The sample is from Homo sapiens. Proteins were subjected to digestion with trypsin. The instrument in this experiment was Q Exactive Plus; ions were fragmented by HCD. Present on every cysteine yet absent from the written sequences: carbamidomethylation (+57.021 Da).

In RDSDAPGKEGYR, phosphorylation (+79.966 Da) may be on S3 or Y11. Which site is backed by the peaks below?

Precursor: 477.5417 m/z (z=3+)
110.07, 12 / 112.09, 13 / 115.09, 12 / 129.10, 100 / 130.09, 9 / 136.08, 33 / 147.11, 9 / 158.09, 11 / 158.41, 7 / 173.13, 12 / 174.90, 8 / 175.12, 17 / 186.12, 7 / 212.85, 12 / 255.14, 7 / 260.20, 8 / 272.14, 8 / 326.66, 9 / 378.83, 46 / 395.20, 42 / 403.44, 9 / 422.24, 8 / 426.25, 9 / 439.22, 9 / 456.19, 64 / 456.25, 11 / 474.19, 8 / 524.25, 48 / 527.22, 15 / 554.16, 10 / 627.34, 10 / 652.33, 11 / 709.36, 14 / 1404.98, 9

The site that agrees with y3 at 395.20, y4 at 524.25 and y6 at 709.36 is S3 and not Y11. The residue carrying it is S3: RDS[+79.9663]DAPGKEGYR.

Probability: 99%
Annotation:
175.12	y1
395.20	y3
524.25	y4
652.33	y5
709.36	y6
439.22	y8^2
272.14	b2
554.16	b4
158.09	y1-NH3
456.19	b4-H3PO4
527.22	b5-H3PO4
186.12	internal GK
112.09	immonium R-NH3
136.08	immonium Y